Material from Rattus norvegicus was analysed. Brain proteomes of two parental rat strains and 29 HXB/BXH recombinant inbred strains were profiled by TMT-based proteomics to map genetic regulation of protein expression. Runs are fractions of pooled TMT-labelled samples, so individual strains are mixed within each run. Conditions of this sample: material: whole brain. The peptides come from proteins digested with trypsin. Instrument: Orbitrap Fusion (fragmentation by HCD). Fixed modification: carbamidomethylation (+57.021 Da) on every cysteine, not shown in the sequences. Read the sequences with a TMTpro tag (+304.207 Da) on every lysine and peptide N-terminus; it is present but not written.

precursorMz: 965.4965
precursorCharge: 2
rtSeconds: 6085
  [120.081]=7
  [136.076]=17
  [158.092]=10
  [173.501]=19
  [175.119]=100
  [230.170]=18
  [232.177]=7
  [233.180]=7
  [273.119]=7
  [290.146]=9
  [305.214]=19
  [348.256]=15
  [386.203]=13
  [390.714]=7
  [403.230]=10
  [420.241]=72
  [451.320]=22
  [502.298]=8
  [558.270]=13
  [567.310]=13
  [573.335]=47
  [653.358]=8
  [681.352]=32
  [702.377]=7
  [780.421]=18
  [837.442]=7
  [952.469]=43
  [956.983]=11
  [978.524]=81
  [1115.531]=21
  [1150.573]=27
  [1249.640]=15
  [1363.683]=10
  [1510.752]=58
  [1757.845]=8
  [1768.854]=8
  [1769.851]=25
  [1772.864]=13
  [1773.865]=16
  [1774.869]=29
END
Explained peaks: y_1 +R (175.119), y_2 +D (290.146), y_3 +L (403.230), y_4 +V (502.298), y_5 +A (573.335), y_6 +E (702.377), y_8 +YI (978.524), y_10 +GD (1150.573), y_11 +V (1249.640), y_12 +N (1363.683), y_13 +F (1510.752), b_1 +D (420.241), b_2 +F (567.310), b_3 +N (681.352), b_4 +V (780.421), b_5 +G (837.442), b_6 +D (952.469), b_7 +Y (1115.531), y_1-NH3 (158.092), y_2-NH3 (273.119), y_3-NH3 (386.203), a_3 (653.358), precursor-NH3(2+) (956.983), immonium F (120.081), immonium Y (136.076), intact tag (305.214)
Peptide matches:
  DFNVGDYIEAVLDR, 0.99
PTMs: only the fixed ones
Chemical formula: C80[13C]7H133N19[15N]2O28
Calculated monoisotopic mass: 1928.9804 Da
Explained intensity: 76%
Bonds covered: 13 of 13
Precursor neutral mass: 1928.978 Da